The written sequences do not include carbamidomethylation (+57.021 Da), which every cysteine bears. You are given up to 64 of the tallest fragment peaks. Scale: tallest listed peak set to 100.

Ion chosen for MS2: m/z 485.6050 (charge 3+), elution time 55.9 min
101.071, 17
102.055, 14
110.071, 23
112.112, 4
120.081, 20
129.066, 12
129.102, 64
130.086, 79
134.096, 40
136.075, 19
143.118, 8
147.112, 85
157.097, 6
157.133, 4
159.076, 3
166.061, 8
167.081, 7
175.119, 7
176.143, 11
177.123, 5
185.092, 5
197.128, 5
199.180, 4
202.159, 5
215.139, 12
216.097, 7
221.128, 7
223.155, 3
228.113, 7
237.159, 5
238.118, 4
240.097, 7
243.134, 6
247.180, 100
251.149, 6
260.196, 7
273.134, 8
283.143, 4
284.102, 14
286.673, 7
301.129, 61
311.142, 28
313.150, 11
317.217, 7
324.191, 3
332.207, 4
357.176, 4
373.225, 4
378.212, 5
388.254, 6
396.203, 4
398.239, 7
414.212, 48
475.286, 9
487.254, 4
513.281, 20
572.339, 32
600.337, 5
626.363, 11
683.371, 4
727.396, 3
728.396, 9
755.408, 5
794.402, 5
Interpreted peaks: 147.11 y1 +K, 260.20 y2 +I, 317.22 y3 +G, 388.25 y4 +A, 475.29 y5 +S, 572.34 y6 +P, 286.67 y6^2+, 301.13 b2 +YH, 414.21 b3 +L, 513.28 b4 +V, 626.36 b5 +I, 755.41 b6 +E, 129.10 y1-18, 130.09 y1-17, 683.37 y7-17, 396.20 b3-18, 273.13 a2, 129.07 internal-AG, 157.10 internal-PS-28, 159.08 internal-SA, 167.08 internal-PS-18, 185.09 internal-PS, 215.14 internal-IE-28, 216.10 internal-SAG, 223.16 internal-HL-28, 243.13 internal-IE, 251.15 internal-HL, 313.15 internal-QPS, 101.07 immonium Q, 102.06 immonium E, 110.07 immonium H, 136.08 immonium Y
Candidates:
1. YHLVIEQPSAGIK | almost certain
Molecular formula: C67H107N17O19
Cleavages seen: 11 of 12
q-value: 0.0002
From protein: Uncharacterized protein (Bma-dig-1, A0A4E9F4E4)
Residues: 1994-2006
Organism: Brugia malayi
Residues the ladder does not order: Y1-H2

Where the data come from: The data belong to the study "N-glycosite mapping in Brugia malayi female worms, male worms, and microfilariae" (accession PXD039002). Species of origin: Brugia malayi. Experimental condition: material: microfilariae; time: microfilariae; treatment: PNGase F deglycosylation in 18O water; extract: total tryptic peptides (no enrichment). The peptides result from digestion with trypsin. How were the spectra acquired? On Q Exactive, using HCD.